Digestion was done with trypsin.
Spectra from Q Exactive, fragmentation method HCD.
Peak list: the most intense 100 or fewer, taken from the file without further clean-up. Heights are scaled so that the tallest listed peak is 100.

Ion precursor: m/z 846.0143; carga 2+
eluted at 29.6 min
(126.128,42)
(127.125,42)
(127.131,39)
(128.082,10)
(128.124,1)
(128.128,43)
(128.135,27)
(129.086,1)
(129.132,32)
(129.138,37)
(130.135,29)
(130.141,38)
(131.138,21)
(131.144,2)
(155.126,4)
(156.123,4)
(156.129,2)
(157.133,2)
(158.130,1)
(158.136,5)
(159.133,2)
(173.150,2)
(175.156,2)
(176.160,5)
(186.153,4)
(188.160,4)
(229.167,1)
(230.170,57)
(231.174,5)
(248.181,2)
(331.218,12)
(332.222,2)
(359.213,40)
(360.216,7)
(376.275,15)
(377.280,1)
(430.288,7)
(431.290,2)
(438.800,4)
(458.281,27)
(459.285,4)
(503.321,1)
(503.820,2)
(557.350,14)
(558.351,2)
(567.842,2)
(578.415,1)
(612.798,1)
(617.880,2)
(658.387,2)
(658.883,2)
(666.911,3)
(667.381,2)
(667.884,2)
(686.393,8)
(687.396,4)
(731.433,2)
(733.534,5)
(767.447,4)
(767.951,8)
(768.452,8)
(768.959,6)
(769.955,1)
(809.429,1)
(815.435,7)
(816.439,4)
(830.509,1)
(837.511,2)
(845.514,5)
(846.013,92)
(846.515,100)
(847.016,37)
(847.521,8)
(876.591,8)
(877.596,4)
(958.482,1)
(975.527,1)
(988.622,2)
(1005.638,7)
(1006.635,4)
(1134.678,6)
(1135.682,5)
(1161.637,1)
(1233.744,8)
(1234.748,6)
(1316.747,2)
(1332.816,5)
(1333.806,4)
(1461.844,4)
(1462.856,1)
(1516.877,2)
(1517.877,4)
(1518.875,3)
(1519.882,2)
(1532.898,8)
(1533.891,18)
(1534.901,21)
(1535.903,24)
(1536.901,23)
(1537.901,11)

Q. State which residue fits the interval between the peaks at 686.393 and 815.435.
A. Taking the difference yields 129.042, in agreement with glutamate (E), residue mass 129.043.

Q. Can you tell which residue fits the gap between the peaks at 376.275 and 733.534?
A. The peaks are 357.259 apart, matching lysine (K) with a TMT 6/10/11-plex tag with residue mass 357.258.

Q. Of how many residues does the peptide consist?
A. It contains 8 residues.

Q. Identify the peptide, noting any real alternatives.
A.
1) [TMT6plex]-EVVEEE[Methyl]K[TMT6plex]K[TMT6plex] - 0.90

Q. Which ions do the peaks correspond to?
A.
- y(1)+, 376.28
- y(2)+, 733.53
- y(3)+, 876.59
- y(4)+, 1005.64
- y(4)++, 503.32
- y(5)+, 1134.68
- y(5)++, 567.84
- y(6)+, 1233.74
- y(7)+, 1332.82
- y(7)++, 666.91
- b(1)+, 359.21
- b(2)+, 458.28
- b(3)+, 557.35
- b(4)+, 686.39
- b(5)+, 815.44
- a(1)+, 331.22
- a(2)+, 430.29
- precursor++, 846.01
- intact tag, 230.17
- reporter, 126.13
- reporter, 127.13
- reporter, 127.13
- reporter, 128.12
- reporter, 128.13
- reporter, 128.14
- reporter, 129.13
- reporter, 129.14
- reporter, 130.14
- reporter, 130.14
- reporter, 131.14
- reporter, 131.14
- intact tag isotope, 231.17
- a(1)+ isotope, 332.22
- b(1)+ isotope, 360.22
- y(1)+ isotope, 377.28
- a(2)+ isotope, 431.29
- b(2)+ isotope, 459.29
- y(4)++ isotope, 503.82
- b(3)+ isotope, 558.35
- b(4)+ isotope, 687.40
- b(5)+ isotope, 816.44
- precursor++ isotope, 846.52
- precursor++ 2nd isotope, 847.02
- precursor++ 3rd isotope, 847.52
- y(3)+ isotope, 877.60
- y(4)+ isotope, 1006.64
- y(5)+ isotope, 1135.68
- y(6)+ isotope, 1234.75

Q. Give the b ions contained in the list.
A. b1, b2, b3, b4 and b5.

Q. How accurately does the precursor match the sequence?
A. The expected m/z is 846.0133, making the error +1.1 ppm.